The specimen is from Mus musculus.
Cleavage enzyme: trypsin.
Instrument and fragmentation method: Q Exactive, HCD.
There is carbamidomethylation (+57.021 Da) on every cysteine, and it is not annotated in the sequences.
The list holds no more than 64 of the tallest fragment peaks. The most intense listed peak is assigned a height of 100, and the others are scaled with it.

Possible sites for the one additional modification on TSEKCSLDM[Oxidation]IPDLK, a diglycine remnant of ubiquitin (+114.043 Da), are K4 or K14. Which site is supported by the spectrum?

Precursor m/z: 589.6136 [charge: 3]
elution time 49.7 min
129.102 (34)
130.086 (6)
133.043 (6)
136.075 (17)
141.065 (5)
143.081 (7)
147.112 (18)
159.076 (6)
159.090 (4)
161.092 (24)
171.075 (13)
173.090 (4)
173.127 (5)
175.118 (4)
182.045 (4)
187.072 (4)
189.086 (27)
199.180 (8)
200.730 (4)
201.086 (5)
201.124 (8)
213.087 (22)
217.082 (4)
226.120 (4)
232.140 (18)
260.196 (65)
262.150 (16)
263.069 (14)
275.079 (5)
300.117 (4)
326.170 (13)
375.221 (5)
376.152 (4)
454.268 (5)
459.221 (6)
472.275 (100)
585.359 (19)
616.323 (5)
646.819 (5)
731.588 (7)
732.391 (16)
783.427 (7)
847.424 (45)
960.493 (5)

The modification is placed on K4, which gives TSEK[GG]CSLDM[Oxidation]IPDLK. Compatible with y2 at 260.196, y4 at 472.275 and y7 at 847.424: K4. Not compatible: K14.

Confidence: almost certain
Interpreted peaks: 129.102 y1-H2O, 130.086 y1-NH3, 133.043 C(cam) immonium, 147.112 y1, 161.092 a2, 171.075 b2-H2O, 173.127 int SL-CO, 189.086 b2, 201.124 int SL, 213.087 int PD, 217.082 int SE, 260.196 y2, 263.069 int DM[Oxidation], 300.117 b3-H2O, 326.170 int IPD, 375.221 y3, 376.152 int LDM[Oxidation], 454.268 y4-H2O, 459.221 int SEK[GG], 472.275 y4, 585.359 y5, 732.391 y6, 783.427 y7-CH4SO, 847.424 y7